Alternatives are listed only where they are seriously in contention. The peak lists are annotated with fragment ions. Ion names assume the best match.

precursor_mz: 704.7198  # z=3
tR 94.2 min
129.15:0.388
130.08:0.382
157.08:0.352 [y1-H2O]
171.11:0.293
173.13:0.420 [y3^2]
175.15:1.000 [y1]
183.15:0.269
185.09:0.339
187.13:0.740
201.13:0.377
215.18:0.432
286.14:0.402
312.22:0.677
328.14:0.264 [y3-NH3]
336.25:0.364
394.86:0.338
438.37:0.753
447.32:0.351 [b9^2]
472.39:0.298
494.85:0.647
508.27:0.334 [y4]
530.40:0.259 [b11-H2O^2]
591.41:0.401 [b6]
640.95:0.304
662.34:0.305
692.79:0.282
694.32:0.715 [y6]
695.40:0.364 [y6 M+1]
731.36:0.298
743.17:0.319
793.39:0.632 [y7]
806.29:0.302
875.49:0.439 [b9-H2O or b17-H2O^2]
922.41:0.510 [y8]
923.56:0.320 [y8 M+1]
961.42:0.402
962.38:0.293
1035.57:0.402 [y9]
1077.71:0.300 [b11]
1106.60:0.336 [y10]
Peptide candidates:
* HGLVALTNSLALEVGEYGIR [0.99]
Elemental formula: C94H154N26O29

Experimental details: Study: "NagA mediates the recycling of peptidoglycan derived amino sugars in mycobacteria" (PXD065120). Origin (species): Mycolicibacterium smegmatis. Conditions of this sample: material: whole cells; medium: Middlebrook 7H9; time: mid-exponential phase (OD600 0.8); genotype: wild type. Protein digestion was performed with trypsin. Analysis was carried out on Orbitrap Fusion. Low-resolution MS/MS; allow 0.5 m/z on fragment masses.